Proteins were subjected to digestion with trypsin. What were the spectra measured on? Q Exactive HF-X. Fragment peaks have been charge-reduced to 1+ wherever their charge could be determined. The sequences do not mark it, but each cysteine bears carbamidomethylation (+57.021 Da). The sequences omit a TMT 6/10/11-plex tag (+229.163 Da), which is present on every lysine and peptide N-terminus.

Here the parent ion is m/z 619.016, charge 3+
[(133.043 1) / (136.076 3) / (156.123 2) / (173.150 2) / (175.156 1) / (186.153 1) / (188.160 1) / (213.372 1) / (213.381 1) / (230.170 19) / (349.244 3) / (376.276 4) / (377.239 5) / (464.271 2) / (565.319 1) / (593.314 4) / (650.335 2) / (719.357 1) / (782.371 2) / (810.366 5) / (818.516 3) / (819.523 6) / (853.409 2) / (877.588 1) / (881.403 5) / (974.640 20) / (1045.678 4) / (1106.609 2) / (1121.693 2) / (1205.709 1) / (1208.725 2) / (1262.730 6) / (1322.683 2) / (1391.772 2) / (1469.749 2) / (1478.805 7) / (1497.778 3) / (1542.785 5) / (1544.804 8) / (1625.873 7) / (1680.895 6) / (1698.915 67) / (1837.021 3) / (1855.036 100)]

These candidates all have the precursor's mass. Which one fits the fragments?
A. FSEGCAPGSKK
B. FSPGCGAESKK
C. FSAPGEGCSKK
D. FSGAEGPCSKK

Best fit: A
Counting the matched b and y ions gives 14 for A, 5 for B, 5 for C and 5 for D.

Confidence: secure
Annotation: {"imm. C(cam)": 133.043, "whole tag": 230.170, "a1": 349.244, "y1": 376.276, "b1": 377.239, "b2": 464.271, "a3": 565.319, "b3": 593.314, "b4": 650.335, "a5": 782.371, "b5": 810.366, "a6": 853.409, "y4": 877.588, "b6": 881.403, "y5": 974.640, "y6": 1045.678, "y7": 1205.709, "y8": 1262.730, "y9": 1391.772, "y10": 1478.805, "precursor": 1855.036}